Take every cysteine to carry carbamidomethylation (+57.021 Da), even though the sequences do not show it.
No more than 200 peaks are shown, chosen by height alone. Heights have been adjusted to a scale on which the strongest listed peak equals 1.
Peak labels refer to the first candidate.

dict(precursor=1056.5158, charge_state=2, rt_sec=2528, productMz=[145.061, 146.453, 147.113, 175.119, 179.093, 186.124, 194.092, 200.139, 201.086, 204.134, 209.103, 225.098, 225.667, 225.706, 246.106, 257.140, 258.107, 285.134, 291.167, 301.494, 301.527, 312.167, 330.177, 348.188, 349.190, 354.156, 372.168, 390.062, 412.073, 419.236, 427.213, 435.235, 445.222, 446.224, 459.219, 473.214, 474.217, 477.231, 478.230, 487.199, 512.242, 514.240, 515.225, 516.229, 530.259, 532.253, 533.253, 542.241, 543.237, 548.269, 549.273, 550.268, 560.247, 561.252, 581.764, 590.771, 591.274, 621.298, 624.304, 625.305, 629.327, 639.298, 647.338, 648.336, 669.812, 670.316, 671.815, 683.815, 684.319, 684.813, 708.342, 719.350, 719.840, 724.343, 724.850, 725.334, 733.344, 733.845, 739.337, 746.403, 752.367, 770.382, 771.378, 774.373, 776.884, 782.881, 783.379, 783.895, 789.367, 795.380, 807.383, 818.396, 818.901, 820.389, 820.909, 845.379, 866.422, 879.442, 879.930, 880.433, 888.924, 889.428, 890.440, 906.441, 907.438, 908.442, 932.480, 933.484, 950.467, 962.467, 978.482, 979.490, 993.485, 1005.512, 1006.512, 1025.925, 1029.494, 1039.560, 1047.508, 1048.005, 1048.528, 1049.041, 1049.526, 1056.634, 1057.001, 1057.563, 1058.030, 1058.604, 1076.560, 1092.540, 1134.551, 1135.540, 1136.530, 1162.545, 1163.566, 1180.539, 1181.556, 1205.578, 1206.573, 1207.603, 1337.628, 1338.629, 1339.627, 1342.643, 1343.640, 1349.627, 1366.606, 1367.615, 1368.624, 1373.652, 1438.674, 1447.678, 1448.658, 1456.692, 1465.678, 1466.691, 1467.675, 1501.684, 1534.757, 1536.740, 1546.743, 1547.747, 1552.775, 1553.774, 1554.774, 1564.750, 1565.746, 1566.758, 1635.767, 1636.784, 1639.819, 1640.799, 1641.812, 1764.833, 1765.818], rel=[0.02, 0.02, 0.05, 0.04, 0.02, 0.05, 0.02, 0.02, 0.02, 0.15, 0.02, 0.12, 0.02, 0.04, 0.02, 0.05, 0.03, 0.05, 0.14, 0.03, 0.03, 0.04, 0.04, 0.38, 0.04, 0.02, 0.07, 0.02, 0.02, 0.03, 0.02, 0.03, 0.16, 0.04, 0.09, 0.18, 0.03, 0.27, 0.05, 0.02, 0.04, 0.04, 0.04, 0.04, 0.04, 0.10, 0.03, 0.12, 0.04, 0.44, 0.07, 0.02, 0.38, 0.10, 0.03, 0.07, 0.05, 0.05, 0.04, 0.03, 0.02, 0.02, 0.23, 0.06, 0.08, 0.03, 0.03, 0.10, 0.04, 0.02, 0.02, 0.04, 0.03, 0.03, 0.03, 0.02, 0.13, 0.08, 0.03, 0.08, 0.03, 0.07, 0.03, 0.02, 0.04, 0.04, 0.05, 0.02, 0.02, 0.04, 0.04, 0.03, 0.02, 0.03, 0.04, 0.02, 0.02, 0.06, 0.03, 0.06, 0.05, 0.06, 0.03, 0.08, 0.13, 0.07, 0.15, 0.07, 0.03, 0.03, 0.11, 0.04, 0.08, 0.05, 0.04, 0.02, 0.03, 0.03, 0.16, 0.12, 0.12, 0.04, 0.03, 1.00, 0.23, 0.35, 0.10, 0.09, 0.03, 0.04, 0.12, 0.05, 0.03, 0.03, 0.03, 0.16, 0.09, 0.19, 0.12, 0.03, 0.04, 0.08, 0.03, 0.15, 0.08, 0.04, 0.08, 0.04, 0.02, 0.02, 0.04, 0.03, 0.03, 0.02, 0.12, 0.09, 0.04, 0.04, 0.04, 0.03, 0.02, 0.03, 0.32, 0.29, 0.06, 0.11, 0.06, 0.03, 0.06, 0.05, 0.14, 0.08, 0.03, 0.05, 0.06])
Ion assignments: 548.269 y(6), 348.188 y(4), 560.247 b(5), 1552.775 y(15), 1553.774 y(15)+i, 477.231 y(5), 647.338 y(7), 1205.578 y(12), 473.214 b(4), 445.222 a(4), 1047.508 y(10), 1180.539 b(11), 932.480 y(9), 1342.643 y(13), 204.134 y(2), 1639.819 y(16), 291.167 y(3), 907.438 b(8), 733.344 b(13)^2, 1134.551 y(11), 225.098 internal HS, 542.241 b(5)-H2O, 1465.678 b(13), 1206.573 y(12)+i, 1564.750 b(14), 978.482 b(9), 683.815 b(12)^2, 532.253 a(5), 561.252 b(5)+i, 1466.691 b(13)+i, 459.219 y(5)-H2O, 1338.629 a(12), 1343.640 y(13)+i, 746.403 y(8), 733.845 b(13)^2+i, 1366.606 b(12), 770.382 b(7), 590.771 b(11)^2, 549.273 y(6)+i, 933.484 y(9)+i, 908.442 b(8)+i, 372.168 internal SFH, 1554.774 y(15)+2i, 1635.767 b(15), 648.336 y(7)+i, 1565.746 b(14)+i, 880.433 y(17)-NH3^2, 889.428 y(17)^2+i, 879.442 a(8), 147.113 y(1), 285.134 internal FH, 1764.833 b(16), 1636.784 b(15)+i, 186.124 y(2)-H2O, 783.379 b(14)^2+i, 888.924 y(17)^2, 591.274 b(11)^2+i, 621.298 internal PLHASD, 257.140 internal FH-CO, 684.319 b(12)^2+i, 782.881 b(14)^2, 349.190 y(4)+i, 330.177 y(4)-H2O, 979.490 b(9)+i, 1367.615 b(12)+i, 1534.757 y(15)-H2O, 530.259 y(6)-H2O, 776.884 y(15)^2, 1438.674 y(14)-NH3, 446.224 a(4)+i, 719.350 y(14)-H2O^2, 719.840 y(14)-NH3^2, 1029.494 y(10)-H2O, 1447.678 b(13)-H2O, 818.396 b(15)^2, 752.367 b(7)-H2O, 474.217 b(4)+i, 1339.627 a(12)+i, 1566.758 b(14)+2i, 724.343 b(13)-H2O^2, 771.378 b(7)+i, 533.253 a(5)+i, 1162.545 b(11)-H2O, 435.235 internal HSPL, 962.467 y(18)^2, 879.930 y(17)-H2O^2, 671.815 y(13)^2, 1547.747 b(14)-H2O+i, 581.764 b(11)-H2O^2, 258.107 internal AEG, 724.850 b(13)-H2O^2+i, 639.298 b(6)-H2O, 201.086 internal AE, 1368.624 b(12)+2i, 1546.743 b(14)-H2O, 818.901 b(15)^2+i, 354.156 internal SFH-H2O, 629.327 y(7)-H2O, 209.103 internal HA, 145.061 internal GS
Leading candidate: TSFHSPLHASDWVVAEGSGK, 99%
Modified residues: none | Calculated monoisotopic mass: 2111.0072 Da | Mass error: +4.7 ppm | Intensity explained: 66% | Bonds covered: 17 of 19 | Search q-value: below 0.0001 | Source protein: AIM24 family protein (OGH68_25220, A0ABY6IF18) | Protein's organism: Streptomyces peucetius | Order not fixed by the main ion series: T1-S2, P6-L7

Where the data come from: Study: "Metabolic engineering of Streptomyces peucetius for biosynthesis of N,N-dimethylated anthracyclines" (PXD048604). The sample was prepared from Streptomyces peucetius subsp. caesius. Protein cleavage by trypsin. Acquisition details: instrument Q Exactive HF, fragmentation HCD.